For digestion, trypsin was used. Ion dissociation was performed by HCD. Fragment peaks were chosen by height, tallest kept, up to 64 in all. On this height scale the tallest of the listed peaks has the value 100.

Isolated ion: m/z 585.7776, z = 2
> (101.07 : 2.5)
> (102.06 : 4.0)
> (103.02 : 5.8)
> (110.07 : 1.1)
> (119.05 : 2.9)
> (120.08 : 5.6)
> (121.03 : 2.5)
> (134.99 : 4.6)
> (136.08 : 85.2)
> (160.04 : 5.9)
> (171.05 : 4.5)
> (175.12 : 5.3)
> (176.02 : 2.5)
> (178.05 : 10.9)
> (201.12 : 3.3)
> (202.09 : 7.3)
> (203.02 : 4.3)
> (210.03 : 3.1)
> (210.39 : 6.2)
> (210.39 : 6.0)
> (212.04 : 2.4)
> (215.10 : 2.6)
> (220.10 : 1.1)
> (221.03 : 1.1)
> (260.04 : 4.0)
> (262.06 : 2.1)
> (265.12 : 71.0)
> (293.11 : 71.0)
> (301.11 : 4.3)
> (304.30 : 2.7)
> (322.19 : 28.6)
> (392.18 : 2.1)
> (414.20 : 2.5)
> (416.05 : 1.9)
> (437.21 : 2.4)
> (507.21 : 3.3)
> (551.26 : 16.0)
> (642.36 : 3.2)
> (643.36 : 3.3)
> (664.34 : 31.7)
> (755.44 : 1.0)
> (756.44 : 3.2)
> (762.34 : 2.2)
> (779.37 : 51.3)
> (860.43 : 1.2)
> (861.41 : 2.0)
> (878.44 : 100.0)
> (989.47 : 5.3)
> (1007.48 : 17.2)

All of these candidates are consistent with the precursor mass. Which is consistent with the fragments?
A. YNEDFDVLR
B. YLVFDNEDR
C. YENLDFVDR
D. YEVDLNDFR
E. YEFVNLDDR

Pick D, YEVDLNDFR.

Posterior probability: 0.99
Peak labels: E immonium (102.06) | F immonium (120.08) | Y immonium (136.08) | y1+ (175.12) | VD internal (215.10) | a2+ (265.12) | b2+ (293.11) | y2+ (322.19) | b3+ (392.18) | y3+ (437.21) | b4+ (507.21) | y4+ (551.26) | y5+ (664.34) | y6-NH3+ (762.34) | y6+ (779.37) | y7-H2O+ (860.43) | y7-NH3+ (861.41) | y7+ (878.44) | y8-H2O+ (989.47) | y8+ (1007.48)